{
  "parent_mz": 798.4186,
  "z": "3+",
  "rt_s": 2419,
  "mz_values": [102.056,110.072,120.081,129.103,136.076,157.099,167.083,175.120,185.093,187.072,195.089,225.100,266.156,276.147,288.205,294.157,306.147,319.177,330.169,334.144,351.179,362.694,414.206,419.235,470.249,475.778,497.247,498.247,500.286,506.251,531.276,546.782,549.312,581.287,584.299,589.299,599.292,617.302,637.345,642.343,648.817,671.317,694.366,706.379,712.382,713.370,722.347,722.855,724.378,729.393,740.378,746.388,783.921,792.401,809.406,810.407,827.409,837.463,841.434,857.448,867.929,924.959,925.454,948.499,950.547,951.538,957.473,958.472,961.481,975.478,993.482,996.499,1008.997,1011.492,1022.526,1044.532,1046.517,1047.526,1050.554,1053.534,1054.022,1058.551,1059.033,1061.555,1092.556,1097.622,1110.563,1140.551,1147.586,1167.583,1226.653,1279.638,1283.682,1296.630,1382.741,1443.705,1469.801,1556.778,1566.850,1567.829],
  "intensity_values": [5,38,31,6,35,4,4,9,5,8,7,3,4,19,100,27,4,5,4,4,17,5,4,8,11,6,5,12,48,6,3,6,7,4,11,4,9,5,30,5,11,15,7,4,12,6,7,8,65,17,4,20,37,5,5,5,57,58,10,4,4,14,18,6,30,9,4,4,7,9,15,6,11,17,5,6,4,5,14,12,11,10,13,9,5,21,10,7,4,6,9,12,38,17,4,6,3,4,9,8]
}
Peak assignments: 102.056 is E immonium | 110.072 is H immonium | 120.081 is F immonium | 129.103 is a2 | 157.099 is b2 | 167.083 is int(PS-H2O) | 175.120 is y1 | 185.093 is int(PS) | 187.072 is int(GE) | 195.089 is int(HG) | 225.100 is int(SH) | 276.147 is b3-H2O | 288.205 is y2 | 294.157 is b3 | 306.147 is int(GFT) | 319.177 is y5++ | 330.169 is int(TLD) | 334.144 is int(GEF) | 351.179 is b4 | 362.694 is y6++ | 414.206 is b8++ | 419.235 is y7++ | 475.778 is y8++ | 497.247 is b10-H2O++ | 498.247 is b5 | 500.286 is y4 | 506.251 is b10++ | 546.782 is b11-H2O++ | 549.312 is y9++ | 581.287 is b6-H2O | 584.299 is b12++ | 599.292 is b6 | 637.345 is y5 | 642.343 is y11++ | 648.817 is b13++ | 694.366 is b7-H2O | 712.382 is b7 | 722.347 is b14++ | 722.855 is b14++ iso1 | 724.378 is y6 | 746.388 is y20+++ | 783.921 is y14++ | 809.406 is b8-H2O | 827.409 is b8 | 837.463 is y7 | 841.434 is y15++ | 948.499 is y17++ | 950.547 is y8 | 993.482 is b10-H2O | 1011.492 is b10 | 1044.532 is b20-H2O++ | 1050.554 is y19++ | 1053.534 is b20++ | 1092.556 is b11-H2O | 1097.622 is y9 | 1110.563 is b11 | 1167.583 is b12 | 1226.653 is y10 | 1283.682 is y11 | 1296.630 is b13 | 1382.741 is y12 | 1443.705 is b14 | 1469.801 is y13 | 1556.778 is b15 | 1566.850 is y14
Hits:
- GVHGFTLDPSVGEFLLSHPDIR | almost certain
Formula: C109H165N29O32
Calculated monoisotopic mass: 2392.2175 Da
Precursor error: +6.9 ppm
Intensity explained: 77%

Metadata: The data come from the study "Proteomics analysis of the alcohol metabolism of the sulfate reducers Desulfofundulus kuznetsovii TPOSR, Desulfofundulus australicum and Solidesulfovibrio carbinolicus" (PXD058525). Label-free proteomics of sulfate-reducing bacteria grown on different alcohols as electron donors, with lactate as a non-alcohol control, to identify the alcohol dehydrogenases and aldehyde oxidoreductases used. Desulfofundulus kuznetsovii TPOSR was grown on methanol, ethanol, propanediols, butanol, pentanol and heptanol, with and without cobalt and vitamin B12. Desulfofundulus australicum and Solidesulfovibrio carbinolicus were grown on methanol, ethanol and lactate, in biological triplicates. The proteins had been digested by trypsin. Spectra were recorded on Orbitrap Exploris 480 using HCD fragmentation.